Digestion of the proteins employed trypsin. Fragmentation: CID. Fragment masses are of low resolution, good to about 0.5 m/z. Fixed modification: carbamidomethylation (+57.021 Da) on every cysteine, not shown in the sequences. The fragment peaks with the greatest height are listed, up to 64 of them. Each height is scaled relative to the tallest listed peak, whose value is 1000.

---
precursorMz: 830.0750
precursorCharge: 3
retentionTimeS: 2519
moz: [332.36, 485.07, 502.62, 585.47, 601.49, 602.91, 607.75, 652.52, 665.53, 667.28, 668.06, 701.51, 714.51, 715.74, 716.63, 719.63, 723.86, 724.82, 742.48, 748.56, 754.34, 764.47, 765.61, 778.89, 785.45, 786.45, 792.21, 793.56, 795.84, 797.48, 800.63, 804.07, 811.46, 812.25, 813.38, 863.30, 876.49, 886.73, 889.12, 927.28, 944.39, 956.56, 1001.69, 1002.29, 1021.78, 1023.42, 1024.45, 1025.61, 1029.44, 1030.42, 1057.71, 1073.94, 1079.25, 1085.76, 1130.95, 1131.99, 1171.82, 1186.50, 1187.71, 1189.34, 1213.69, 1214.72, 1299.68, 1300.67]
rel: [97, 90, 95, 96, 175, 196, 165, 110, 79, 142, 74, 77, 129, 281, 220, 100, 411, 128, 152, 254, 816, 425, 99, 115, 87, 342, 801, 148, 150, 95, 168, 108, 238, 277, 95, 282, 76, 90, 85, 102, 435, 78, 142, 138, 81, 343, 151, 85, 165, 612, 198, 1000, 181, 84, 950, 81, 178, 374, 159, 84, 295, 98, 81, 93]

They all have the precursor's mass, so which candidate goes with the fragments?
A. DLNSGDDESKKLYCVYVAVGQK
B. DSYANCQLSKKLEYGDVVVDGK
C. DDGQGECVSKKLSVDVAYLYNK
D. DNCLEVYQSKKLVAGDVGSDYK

Select A (DLNSGDDESKKLYCVYVAVGQK).

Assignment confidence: 0.99
Peak assignments:
ion	m/z
y3	332.36
y6	601.49
y7	764.47
y9	1023.42
y10	1186.50
y11	1299.68
y12(2+)	714.51
y13(2+)	778.89
y15(2+)	886.73
y17(2+)	1001.69
y18(2+)	1030.42
y19(2+)	1073.94
y20(2+)	1130.95
y20(3+)	754.34
b11	1189.34
b18(2+)	1029.44
b19(2+)	1079.25
b21(2+)	1171.82
y8 or b15(2+)	863.30
b16(2+) or y16(2+)	944.39
y7 M+1	765.61
y9 M+1	1024.45